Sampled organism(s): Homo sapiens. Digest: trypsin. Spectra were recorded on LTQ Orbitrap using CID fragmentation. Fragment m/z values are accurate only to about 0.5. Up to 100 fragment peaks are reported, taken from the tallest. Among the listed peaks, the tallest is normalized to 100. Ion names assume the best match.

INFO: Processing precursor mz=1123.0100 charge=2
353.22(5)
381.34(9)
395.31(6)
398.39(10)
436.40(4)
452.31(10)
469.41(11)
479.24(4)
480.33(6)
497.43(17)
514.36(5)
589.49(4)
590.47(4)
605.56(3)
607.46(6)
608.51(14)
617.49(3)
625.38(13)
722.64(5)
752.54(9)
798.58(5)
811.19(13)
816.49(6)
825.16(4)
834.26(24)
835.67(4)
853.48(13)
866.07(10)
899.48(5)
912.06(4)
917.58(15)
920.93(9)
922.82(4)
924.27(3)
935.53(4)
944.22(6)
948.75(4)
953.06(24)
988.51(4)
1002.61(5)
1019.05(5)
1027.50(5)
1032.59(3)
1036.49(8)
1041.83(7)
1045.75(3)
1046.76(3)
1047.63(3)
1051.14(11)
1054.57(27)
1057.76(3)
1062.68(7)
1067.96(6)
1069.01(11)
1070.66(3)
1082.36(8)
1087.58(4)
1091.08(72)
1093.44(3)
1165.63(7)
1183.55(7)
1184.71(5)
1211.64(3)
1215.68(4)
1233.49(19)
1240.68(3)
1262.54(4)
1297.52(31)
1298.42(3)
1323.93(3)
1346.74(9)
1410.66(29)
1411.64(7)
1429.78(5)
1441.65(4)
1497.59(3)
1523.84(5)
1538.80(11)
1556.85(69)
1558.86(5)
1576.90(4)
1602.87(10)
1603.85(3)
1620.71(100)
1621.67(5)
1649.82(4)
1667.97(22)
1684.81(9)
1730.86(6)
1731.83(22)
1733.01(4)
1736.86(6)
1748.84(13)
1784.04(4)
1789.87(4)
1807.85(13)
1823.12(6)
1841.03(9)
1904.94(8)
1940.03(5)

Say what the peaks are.
381.34 → y3
816.49 → y7
917.58 → y8
1054.57 → y9
1183.55 → y10
1297.52 → y11
1410.66 → y12
1523.84 → y13
1620.71 → y14
811.19 → y14^2
1748.84 → y15
1904.94 → y17
953.06 → y17^2
1002.61 → y18^2
1051.14 → y19^2
398.39 → b4
497.43 → b5
625.38 → b6
835.67 → b8
948.75 → b9
1062.68 → b10
1429.78 → b13
1576.90 → b14
1736.86 → b15
1807.85 → b16
899.48 → y8-H2O
1036.49 → y9-H2O
1165.63 → y10-H2O
1602.87 → y14-H2O
1730.86 → y15-H2O
1731.83 → y15-NH3
866.07 → y15-H2O^2
479.24 → b5-H2O
607.46 → b6-H2O
608.51 → b6-NH3
1045.75 → b10-NH3
1558.86 → b14-H2O
1789.87 → b16-H2O
469.41 → a5
1184.71 → y10 isotope
1298.42 → y11 isotope
1621.67 → y14 isotope
1733.01 → y15-NH3 isotope

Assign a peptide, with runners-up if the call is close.
[+57.0215]-SPVGVQPILNEHTFC[+57.0215]AGM[+15.9949]SK
How sure: very likely, 85%
Competing matches: something else (long shot, 15%)